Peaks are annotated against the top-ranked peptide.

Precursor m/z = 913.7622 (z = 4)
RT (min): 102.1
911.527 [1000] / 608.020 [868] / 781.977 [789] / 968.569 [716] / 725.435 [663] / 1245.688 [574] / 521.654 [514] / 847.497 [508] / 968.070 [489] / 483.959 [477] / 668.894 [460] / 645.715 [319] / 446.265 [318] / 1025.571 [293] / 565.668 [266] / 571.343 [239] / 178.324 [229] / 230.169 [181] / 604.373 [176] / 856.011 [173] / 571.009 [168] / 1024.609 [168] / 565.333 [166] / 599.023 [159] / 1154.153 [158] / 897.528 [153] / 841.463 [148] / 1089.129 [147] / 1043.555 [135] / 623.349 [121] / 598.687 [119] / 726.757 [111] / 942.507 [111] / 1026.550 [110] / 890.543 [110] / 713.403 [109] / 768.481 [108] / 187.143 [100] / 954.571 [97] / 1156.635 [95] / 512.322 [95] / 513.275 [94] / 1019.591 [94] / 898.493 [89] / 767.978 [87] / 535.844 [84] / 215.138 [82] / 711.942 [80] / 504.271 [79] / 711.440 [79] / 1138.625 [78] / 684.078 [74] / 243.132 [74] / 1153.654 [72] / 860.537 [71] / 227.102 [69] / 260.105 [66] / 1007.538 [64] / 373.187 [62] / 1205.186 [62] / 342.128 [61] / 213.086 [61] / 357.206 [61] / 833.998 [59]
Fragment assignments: y6 = 890.54, y7 +E = 1019.59, y9 +PE = 1245.69, y9 2+ = 623.35, b3 +[TMT6plex]-IC[Carbamidomethyl]K[TMT6plex] = 860.54, b5 2+ +PL = 535.84, b6 2+ +H = 604.37, b7 2+ +E = 668.89, b7 3+ = 446.27, b8 2+ +L = 725.44, b8 3+ = 483.96, b9 2+ +I = 781.98, b9 3+ = 521.65, b10 2+ +M = 847.50, b10 3+ = 565.33, b11 2+ +Q = 911.53, b11 3+ = 608.02, b12 2+ +L = 968.07, b12 3+ = 645.72, b13 2+ +L = 1024.61, b14 2+ +E = 1089.13, b15 2+ +E = 1153.65, int(TI-CO) = 187.14, int(TI) = 215.14, int(PE) = 227.10, int(EL) = 243.13, int(MQ) = 260.11, int(IMQ) = 373.19, int(PEEK[TMT6plex]) = 713.40, int(PEEK[TMT6plex]Q) = 841.46, int(PEEK[TMT6plex]QT) = 942.51, intact tag = 230.17, b10 3+ isotope = 565.67, b12 2+ isotope = 968.57, b15 2+ isotope = 1154.15
Sequence: [TMT6plex]-IC[Carbamidomethyl]K[TMT6plex]PLHELIMQLLEETPEEK[TMT6plex]QTTIA [0.99]
Elemental formula: C154[13C]12H278N35[15N]3O48S2
Mass error: -1.1 ppm
Intensity explained: 76%
Cleavages seen: 15 of 24

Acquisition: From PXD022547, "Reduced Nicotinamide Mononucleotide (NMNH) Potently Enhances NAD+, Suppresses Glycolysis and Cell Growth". The sample analysed here came from Homo sapiens. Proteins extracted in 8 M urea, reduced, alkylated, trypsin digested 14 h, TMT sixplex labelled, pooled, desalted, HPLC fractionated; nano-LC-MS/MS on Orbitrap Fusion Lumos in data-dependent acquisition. The proteins were cleaved with trypsin. Spectra from Orbitrap Fusion Lumos, fragmentation method HCD.